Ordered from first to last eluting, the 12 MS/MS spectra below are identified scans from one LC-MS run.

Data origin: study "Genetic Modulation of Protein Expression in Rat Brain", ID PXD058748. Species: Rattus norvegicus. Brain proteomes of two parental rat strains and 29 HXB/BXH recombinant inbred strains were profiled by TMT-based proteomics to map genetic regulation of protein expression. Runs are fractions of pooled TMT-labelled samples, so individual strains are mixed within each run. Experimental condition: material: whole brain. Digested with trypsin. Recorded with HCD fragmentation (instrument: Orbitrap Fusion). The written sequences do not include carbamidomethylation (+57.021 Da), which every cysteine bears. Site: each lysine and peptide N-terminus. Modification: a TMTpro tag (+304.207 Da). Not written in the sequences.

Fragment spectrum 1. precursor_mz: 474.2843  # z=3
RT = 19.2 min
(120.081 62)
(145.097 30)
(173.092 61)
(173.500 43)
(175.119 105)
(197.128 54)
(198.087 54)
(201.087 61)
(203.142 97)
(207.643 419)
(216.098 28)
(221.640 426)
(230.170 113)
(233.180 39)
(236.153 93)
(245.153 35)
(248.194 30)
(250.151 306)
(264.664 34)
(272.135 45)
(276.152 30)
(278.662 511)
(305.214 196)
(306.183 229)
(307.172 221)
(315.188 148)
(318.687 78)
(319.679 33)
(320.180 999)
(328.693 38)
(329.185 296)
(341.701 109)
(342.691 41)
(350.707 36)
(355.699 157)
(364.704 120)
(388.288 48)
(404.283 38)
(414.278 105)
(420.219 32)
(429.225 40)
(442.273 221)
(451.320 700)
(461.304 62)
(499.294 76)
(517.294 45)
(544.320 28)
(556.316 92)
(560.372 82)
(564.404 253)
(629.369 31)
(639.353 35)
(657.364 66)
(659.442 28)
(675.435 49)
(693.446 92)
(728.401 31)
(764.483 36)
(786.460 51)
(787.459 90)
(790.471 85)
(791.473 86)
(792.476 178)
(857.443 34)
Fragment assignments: 145.097 is int. TA-CO, 173.092 is int. TA, 198.087 is int. GGT-H2O, 201.087 is int. AE, 216.098 is int. GGT, 221.640 is b1++, 250.151 is b2++, 278.662 is b3++, 305.214 is cleaved tag, 320.180 is b4-H2O++, 329.185 is b4++, 355.699 is b5-H2O++, 364.704 is b5++, 414.278 is a1+, 420.219 is b6-H2O++, 429.225 is b6++, 442.273 is b1+, 451.320 is y1+, 499.294 is b2+, 556.316 is b3+, 564.404 is y2+, 629.369 is a4+, 639.353 is b4-H2O+, 657.364 is b4+, 675.435 is y3-H2O+, 693.446 is y3+, 728.401 is b5+, 764.483 is y4+, 857.443 is b6+
Sequences that fit:
1. HGGTAELK 99%
Order not shown by the fragments: none

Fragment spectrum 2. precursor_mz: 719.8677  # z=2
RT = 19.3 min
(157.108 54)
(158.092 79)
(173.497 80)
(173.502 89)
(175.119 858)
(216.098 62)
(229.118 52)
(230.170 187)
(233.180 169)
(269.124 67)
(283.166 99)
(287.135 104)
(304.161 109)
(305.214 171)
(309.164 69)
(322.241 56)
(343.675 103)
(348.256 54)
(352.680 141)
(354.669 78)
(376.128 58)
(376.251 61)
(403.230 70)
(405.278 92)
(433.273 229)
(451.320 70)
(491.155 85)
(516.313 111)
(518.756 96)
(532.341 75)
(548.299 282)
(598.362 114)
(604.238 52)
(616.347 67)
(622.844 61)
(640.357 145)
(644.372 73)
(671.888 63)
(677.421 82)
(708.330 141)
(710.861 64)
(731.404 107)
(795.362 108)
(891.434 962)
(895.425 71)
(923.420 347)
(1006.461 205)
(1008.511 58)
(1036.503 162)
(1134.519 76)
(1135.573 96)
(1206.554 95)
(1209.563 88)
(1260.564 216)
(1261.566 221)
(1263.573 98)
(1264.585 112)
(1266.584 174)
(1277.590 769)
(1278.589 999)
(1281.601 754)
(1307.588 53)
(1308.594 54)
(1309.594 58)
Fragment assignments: 157.108 is y1-H2O+, 158.092 is y1-NH3+, 175.119 is y1+, 287.135 is y2-NH3+, 304.161 is y2+, 305.214 is cleaved tag, 376.128 is int. CSQ, 403.230 is y3+, 405.278 is a1+, 433.273 is b1+, 491.155 is int. DCSQ, 516.313 is y4+, 548.299 is b2+, 644.372 is y5+, 708.330 is b3+, 710.861 is prec-H2O++, 731.404 is y6+, 795.362 is b4+, 891.434 is y7+, 895.425 is a5+, 923.420 is b5+, 1006.461 is y8+, 1008.511 is a6+, 1036.503 is b6+, 1135.573 is b7+
Sequences that fit:
1. QDCSQLVER 99%
Order not shown by the fragments: none

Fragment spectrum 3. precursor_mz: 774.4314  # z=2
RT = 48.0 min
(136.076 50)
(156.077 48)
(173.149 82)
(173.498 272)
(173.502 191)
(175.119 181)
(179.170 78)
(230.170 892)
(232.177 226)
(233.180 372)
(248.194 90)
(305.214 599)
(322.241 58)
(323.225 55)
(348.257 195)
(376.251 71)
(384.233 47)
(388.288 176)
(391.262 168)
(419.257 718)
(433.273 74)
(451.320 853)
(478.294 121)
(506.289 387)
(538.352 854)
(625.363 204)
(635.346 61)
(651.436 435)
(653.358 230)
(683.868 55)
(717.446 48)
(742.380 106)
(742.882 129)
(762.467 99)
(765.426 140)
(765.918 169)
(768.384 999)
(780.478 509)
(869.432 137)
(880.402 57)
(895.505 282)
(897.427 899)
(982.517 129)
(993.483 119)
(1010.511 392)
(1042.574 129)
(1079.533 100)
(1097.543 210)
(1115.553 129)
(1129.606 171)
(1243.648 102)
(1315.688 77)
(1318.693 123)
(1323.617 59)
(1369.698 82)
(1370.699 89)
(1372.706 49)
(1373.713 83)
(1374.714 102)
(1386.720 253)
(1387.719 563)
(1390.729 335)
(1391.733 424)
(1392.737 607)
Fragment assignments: 305.214 is cleaved tag, 391.262 is a1+, 419.257 is b1+, 451.320 is y1+, 478.294 is a2+, 506.289 is b2+, 538.352 is y2+, 625.363 is a3+, 635.346 is b3-H2O+, 651.436 is y3+, 653.358 is b3+, 762.467 is y4-H2O+, 765.426 is prec-H2O++, 765.918 is prec-NH3++, 768.384 is b4+, 780.478 is y4+, 869.432 is a5+, 880.402 is b5-NH3+, 895.505 is y5+, 897.427 is b5+, 982.517 is a6+, 993.483 is b6-NH3+, 1010.511 is b6+, 1042.574 is y6+, 1079.533 is b7-H2O+, 1097.543 is b7+, 1129.606 is y7+
Sequences that fit:
1. NSFDELSK 99%
Order not shown by the fragments: none

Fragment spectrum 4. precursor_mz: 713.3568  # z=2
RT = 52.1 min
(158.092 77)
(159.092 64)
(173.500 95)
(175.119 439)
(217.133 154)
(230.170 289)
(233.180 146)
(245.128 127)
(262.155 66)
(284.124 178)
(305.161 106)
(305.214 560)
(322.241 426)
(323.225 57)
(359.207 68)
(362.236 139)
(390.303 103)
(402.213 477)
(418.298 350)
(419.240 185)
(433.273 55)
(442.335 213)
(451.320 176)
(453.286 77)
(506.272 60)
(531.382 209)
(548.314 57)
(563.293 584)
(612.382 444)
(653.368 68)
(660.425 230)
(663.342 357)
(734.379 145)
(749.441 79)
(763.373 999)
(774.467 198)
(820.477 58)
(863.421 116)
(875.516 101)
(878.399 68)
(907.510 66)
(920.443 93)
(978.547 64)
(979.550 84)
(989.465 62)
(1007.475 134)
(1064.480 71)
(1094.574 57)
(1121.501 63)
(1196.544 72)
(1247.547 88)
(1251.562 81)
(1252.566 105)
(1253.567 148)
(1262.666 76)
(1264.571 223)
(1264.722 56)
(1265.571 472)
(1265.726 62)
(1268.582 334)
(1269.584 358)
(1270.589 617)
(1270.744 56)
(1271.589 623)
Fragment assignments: 158.092 is y1-NH3+, 159.092 is immonium W, 175.119 is y1+, 305.161 is y2-NH3+, 305.214 is cleaved tag, 362.236 is b1+, 402.213 is y3-NH3+, 419.240 is y3+, 506.272 is y4+, 548.314 is b2+, 563.293 is y5+, 663.342 is b3+, 734.379 is b4+, 763.373 is y7+, 863.421 is b5+, 878.399 is y8+, 920.443 is b6+, 989.465 is b7-H2O+, 1007.475 is b7+, 1064.480 is y9+
Sequences that fit:
1. GWDAEGSPFR 99%
Order not shown by the fragments: P8-F9

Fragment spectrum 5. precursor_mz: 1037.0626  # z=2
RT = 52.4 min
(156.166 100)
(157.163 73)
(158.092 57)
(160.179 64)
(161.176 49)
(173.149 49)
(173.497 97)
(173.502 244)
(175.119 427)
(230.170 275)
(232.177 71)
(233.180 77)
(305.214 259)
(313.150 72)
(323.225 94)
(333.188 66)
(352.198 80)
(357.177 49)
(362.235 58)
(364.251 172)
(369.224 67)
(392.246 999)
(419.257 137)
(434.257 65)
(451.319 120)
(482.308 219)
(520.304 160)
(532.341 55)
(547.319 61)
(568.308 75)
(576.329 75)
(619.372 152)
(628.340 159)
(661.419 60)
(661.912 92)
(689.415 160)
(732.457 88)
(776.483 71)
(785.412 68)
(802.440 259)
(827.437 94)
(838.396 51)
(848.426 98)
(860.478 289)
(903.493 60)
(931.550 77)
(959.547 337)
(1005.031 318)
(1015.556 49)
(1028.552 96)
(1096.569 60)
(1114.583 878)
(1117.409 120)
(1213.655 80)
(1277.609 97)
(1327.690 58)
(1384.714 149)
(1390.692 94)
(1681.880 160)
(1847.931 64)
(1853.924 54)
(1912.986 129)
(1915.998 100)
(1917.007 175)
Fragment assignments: 158.092 is y1-NH3+, 175.119 is y1+, 305.214 is cleaved tag, 313.150 is int. PNT, 333.188 is y3+, 357.177 is int. TPAS, 364.251 is a1+, 392.246 is b1+, 547.319 is y5+, 568.308 is int. PSLGNV, 576.329 is b3+, 661.419 is a4+, 689.415 is b4+, 785.412 is y8-NH3+, 802.440 is y8+, 860.478 is b6+, 903.493 is y9+, 931.550 is a7+, 959.547 is b7+, 1028.552 is prec-NH3++, 1096.569 is y11-H2O+, 1114.583 is y11+, 1213.655 is y12+, 1327.690 is y13+, 1384.714 is y14+, 1681.880 is y17+
Sequences that fit:
1. SPSLGNVPNTPASTISAR 99%
Order not shown by the fragments: P2-S3, P8-N9, P11-S13, T14-I15, S16-A17

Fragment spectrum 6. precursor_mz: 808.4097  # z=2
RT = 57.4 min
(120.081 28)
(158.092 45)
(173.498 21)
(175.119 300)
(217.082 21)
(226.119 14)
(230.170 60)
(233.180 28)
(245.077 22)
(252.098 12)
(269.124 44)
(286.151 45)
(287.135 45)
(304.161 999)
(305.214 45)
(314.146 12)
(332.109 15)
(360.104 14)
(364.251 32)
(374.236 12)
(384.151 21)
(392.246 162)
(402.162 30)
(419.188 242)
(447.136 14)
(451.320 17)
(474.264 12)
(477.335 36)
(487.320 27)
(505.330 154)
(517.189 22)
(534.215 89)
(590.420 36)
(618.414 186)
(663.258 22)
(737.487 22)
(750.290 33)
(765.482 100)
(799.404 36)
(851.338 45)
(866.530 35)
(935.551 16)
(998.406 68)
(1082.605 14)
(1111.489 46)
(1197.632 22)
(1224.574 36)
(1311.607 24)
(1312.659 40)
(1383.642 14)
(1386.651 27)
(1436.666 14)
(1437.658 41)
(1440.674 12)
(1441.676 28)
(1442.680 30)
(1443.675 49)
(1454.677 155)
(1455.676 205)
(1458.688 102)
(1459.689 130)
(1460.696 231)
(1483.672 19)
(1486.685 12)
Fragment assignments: 120.081 is immonium F, 158.092 is y1-NH3+, 175.119 is y1+, 217.082 is int. SE, 245.077 is int. ED, 286.151 is y2-H2O+, 287.135 is y2-NH3+, 304.161 is y2+, 305.214 is cleaved tag, 332.109 is int. SED, 360.104 is int. EDD, 364.251 is a1+, 392.246 is b1+, 402.162 is y3-NH3+, 419.188 is y3+, 447.136 is int. SEDD, 477.335 is a2+, 487.320 is b2-H2O+, 505.330 is b2+, 517.189 is y4-NH3+, 534.215 is y4+, 590.420 is a3+, 618.414 is b3+, 663.258 is y5+, 737.487 is a4+, 750.290 is y6+, 765.482 is b4+, 799.404 is prec-H2O++, 851.338 is y7+, 866.530 is b5+, 935.551 is b6-H2O+, 998.406 is y8+, 1082.605 is b7+, 1111.489 is y9+, 1197.632 is b8+, 1224.574 is y10+, 1312.659 is b9+
Sequences that fit:
1. SLLFTSEDDER 99%
Order not shown by the fragments: none

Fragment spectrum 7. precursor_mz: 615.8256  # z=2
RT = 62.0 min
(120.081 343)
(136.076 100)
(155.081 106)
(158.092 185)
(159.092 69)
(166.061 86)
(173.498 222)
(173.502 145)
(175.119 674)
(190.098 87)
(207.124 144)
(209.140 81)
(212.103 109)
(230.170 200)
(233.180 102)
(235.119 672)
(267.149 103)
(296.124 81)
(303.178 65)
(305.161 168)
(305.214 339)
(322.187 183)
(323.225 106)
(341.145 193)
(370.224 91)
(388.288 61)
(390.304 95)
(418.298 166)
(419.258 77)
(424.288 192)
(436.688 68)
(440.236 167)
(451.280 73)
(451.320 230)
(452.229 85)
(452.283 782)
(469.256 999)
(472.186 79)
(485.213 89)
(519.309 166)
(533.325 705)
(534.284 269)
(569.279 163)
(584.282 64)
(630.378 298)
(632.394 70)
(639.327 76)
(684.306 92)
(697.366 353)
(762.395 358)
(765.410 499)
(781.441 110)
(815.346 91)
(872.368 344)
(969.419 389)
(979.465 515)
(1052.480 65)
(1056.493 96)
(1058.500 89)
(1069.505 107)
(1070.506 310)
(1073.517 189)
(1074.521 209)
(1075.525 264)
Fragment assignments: 120.081 is immonium F, 158.092 is y1-NH3+, 175.119 is y1+, 305.161 is y2-NH3+, 305.214 is cleaved tag, 322.187 is y2+, 419.258 is b1+, 452.229 is y3-NH3+, 469.256 is y3+, 534.284 is b2+, 584.282 is y4+, 697.366 is y5+, 762.395 is b4+
Sequences that fit:
1. NDIDFFR 99%
Order not shown by the fragments: none

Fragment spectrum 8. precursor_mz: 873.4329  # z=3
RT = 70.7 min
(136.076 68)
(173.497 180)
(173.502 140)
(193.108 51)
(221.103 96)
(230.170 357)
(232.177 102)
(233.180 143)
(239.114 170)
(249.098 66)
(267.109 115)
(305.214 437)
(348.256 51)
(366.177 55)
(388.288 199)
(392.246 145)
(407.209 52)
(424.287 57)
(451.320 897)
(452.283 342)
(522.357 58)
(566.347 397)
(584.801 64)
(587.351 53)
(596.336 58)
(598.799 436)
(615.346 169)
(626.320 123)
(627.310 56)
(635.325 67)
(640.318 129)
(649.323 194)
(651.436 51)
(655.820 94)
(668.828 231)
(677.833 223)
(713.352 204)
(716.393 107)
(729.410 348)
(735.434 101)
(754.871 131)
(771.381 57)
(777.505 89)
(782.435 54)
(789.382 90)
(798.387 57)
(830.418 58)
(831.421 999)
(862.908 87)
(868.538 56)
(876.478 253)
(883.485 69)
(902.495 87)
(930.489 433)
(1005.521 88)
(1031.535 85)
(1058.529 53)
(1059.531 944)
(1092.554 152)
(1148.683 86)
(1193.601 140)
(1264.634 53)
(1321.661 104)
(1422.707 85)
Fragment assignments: 136.076 is immonium Y, 221.103 is int. HT-H2O, 239.114 is int. HT, 249.098 is int. EH-H2O, 267.109 is int. EH, 305.214 is cleaved tag, 366.177 is int. VEH, 424.287 is a1+, 451.320 is y1+, 452.283 is b1+, 566.347 is y2+, 587.351 is a2+, 598.799 is b7++, 615.346 is b2+, 640.318 is b8-H2O++, 649.323 is b8++, 668.828 is b9-H2O++, 677.833 is b9++, 713.352 is b10++, 716.393 is b3+, 729.410 is y3+, 754.871 is b11-H2O++, 771.381 is y11-H2O++, 798.387 is b12-H2O++, 831.421 is b4+, 862.908 is b13-H2O++, 876.478 is y4+, 902.495 is a5+, 930.489 is b5+, 1005.521 is y5+, 1031.535 is a6+, 1059.531 is b6+, 1092.554 is y6+, 1193.601 is y7+, 1264.634 is y8+, 1321.661 is y9+, 1422.707 is y10+
Sequences that fit:
1. FYTDVEHTGATSEFYDK 99%
Order not shown by the fragments: none

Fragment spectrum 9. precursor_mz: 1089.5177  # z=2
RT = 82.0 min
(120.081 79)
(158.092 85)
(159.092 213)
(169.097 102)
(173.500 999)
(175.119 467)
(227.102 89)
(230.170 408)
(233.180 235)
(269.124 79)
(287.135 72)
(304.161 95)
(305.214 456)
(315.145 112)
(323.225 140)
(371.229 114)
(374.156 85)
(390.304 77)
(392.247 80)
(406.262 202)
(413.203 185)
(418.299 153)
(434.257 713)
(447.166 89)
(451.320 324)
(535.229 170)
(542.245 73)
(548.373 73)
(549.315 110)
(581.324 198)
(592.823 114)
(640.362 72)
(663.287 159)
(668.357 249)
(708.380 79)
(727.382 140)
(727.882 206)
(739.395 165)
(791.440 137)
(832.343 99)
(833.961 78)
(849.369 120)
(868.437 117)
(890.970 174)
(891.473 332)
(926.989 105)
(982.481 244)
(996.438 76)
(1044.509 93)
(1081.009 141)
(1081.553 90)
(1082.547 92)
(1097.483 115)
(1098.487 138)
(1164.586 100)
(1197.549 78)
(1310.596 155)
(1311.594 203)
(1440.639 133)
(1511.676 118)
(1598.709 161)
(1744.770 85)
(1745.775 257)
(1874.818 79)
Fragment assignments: 120.081 is immonium F, 158.092 is y1-NH3+, 159.092 is immonium W, 175.119 is y1+, 287.135 is y2-NH3+, 304.161 is y2+, 305.214 is cleaved tag, 406.262 is a1+, 434.257 is b1+, 447.166 is y3-NH3+, 535.229 is y4+, 581.324 is b2+, 640.362 is a3+, 663.287 is y5+, 668.357 is b3+, 739.395 is b4+, 832.343 is y6-NH3+, 849.369 is y6+, 868.437 is b5+, 982.481 is b6+, 996.438 is y7+, 1081.009 is prec-NH3++, 1081.553 is b7+, 1082.547 is b7+ isotope, 1097.483 is y8+, 1098.487 is y8+ isotope, 1164.586 is b8-H2O+, 1310.596 is y10+, 1311.594 is y10+ isotope, 1744.770 is y14+
Sequences that fit:
1. EFSAENVTFWQACER 99%
Order not shown by the fragments: A12-C13

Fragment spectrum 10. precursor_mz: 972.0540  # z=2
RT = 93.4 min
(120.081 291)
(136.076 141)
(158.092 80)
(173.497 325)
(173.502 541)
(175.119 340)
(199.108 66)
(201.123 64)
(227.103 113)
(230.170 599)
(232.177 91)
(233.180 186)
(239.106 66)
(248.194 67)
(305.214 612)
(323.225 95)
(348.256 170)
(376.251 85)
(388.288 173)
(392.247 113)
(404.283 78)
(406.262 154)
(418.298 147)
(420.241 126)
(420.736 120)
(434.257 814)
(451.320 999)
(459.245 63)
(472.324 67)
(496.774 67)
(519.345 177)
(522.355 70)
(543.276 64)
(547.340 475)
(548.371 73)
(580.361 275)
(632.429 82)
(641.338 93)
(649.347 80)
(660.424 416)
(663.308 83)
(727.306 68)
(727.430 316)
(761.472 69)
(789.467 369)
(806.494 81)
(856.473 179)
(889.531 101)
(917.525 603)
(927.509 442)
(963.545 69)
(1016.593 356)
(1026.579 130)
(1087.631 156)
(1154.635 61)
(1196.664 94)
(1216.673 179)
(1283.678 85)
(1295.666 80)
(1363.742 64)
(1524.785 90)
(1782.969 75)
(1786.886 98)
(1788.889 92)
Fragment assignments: 120.081 is immonium F, 305.214 is cleaved tag, 406.262 is a1+, 434.257 is b1+, 451.320 is y1+, 519.345 is a2+, 547.340 is b2+, 580.361 is y2+, 632.429 is a3+, 660.424 is b3+, 727.430 is y3+, 761.472 is a4+, 789.467 is b4+, 856.473 is y4+, 889.531 is a5+, 917.525 is b5+, 927.509 is y5+, 963.545 is prec-NH3++, 1016.593 is b6+, 1026.579 is y6+, 1087.631 is b7+, 1154.635 is y7+, 1216.673 is b8+, 1283.678 is y8+, 1363.742 is b9+
Sequences that fit:
1. ELLEQVAEFEK 99%
Order not shown by the fragments: none

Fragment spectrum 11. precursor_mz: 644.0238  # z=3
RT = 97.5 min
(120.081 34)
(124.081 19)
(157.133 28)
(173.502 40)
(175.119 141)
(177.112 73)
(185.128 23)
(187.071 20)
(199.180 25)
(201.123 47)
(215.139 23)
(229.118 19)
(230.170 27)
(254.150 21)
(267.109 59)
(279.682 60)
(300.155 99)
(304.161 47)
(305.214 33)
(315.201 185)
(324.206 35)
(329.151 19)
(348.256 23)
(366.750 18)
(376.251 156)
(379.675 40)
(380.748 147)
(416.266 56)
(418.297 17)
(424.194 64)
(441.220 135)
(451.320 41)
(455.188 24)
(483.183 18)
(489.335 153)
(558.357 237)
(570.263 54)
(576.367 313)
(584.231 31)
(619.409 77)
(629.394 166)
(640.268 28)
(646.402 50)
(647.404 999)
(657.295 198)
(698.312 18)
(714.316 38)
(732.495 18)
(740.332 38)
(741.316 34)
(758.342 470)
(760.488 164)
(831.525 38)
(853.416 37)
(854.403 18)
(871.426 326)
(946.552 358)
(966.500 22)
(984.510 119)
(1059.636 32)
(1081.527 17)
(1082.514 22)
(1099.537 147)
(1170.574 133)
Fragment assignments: 157.133 is int. AI-CO, 175.119 is y1+, 185.128 is int. AI, 187.071 is int. AD, 201.123 is int. LS, 215.139 is int. LT, 229.118 is int. DL, 267.109 is int. EH, 300.155 is int. IAD, 304.161 is y2+, 305.214 is cleaved tag, 329.151 is y5++, 348.256 is a1+, 376.251 is b1+, 379.675 is y6++, 424.194 is y3-NH3+, 441.220 is y3+, 455.188 is int. TSEH, 483.183 is int. SEHE, 489.335 is b2+, 558.357 is b3-H2O+, 570.263 is y4+, 576.367 is b3+, 619.409 is a4+, 629.394 is b4-H2O+, 640.268 is y5-NH3+, 647.404 is b4+, 657.295 is y5+, 732.495 is a5+, 740.332 is y6-H2O+, 741.316 is y6-NH3+, 758.342 is y6+, 760.488 is b5+, 831.525 is b6+, 853.416 is y7-H2O+, 854.403 is y7-NH3+, 871.426 is y7+, 946.552 is b7+, 966.500 is y8-H2O+, 984.510 is y8+, 1059.636 is b8+, 1081.527 is y9-H2O+, 1082.514 is y9-NH3+, 1099.537 is y9+, 1170.574 is y10+
Sequences that fit:
1. ALSAIADLLTSEHER 99%
Order not shown by the fragments: none

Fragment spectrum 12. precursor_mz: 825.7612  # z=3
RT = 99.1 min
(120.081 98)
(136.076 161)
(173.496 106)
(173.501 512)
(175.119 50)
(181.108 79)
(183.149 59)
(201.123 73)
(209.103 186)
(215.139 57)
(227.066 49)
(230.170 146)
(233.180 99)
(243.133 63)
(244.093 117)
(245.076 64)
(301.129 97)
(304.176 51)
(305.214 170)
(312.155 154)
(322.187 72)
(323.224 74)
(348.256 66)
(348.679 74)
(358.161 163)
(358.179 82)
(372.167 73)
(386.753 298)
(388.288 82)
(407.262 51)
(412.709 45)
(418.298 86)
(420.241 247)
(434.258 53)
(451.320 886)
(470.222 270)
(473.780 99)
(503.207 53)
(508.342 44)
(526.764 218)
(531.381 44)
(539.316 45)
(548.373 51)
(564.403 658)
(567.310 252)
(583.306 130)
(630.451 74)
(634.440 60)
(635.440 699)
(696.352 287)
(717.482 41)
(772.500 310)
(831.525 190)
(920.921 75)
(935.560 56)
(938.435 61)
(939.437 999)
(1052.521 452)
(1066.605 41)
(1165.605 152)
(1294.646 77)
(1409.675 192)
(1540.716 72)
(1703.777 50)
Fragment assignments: 120.081 is immonium F, 136.076 is immonium Y, 181.108 is int. HA-CO, 209.103 is int. HA, 215.139 is int. LE-CO, 227.066 is int. ED-H2O, 243.133 is int. LE, 244.093 is int. QD, 245.076 is int. ED, 301.129 is int. YH, 305.214 is cleaved tag, 322.187 is int. HAI, 358.161 is int. LED, 372.167 is int. YHA, 386.753 is y4++, 420.241 is b1+, 451.320 is y1+, 503.207 is int. MYHA, 539.316 is a2+, 564.403 is y2+, 567.310 is b2+, 635.440 is y3+, 696.352 is b3+, 772.500 is y4+, 920.921 is b12++, 935.560 is y5+, 939.437 is b5+, 1052.521 is b6+, 1066.605 is y6+, 1165.605 is b7+, 1294.646 is b8+, 1409.675 is b9+, 1540.716 is b10+, 1703.777 is b11+
Sequences that fit:
1. DFEQDILEDMYHAIK 99%
Order not shown by the fragments: Q4-D5